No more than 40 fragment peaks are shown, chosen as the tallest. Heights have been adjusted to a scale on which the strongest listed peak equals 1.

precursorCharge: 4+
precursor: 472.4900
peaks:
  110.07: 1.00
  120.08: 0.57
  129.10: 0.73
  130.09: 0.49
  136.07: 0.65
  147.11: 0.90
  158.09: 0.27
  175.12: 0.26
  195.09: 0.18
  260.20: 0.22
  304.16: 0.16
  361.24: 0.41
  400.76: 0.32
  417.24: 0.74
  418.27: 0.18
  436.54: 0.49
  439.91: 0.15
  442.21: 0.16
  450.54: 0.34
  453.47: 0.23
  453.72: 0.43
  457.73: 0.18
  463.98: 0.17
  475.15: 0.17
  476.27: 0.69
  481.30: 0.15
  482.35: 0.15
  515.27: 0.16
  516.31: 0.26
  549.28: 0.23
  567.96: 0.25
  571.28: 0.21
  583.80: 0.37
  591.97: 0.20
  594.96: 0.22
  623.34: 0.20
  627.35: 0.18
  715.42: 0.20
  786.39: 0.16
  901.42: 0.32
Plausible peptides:
1. NAGHEIVHKDYFDTLK, probability 0.99
Mods: none
Precursor error: -0.7 ppm
Share of listed intensity explained: 58%
Cleavages seen: 10 of 15
Precursor neutral mass: 1885.931 Da
Fragment annotation:
immonium H	110.07
immonium F	120.08
y1-H2O	129.10
y1-NH3	130.09
immonium Y	136.07
y1	147.11
a2	158.09
int. GH	195.09
y2	260.20
y3	361.24
y7-H2O^2	442.21
y4	476.27
y8^2	515.27
y14^3	567.96
y9^2	583.80
y5	623.34
y6	786.39
y7	901.42

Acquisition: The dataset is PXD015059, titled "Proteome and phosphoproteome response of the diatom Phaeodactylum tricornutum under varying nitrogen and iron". Conditions of this sample: organism: Phaeodactylum tricornutum; material: cells. Proteolytic enzyme: trypsin. Note that the instrument was LTQ Orbitrap Velos.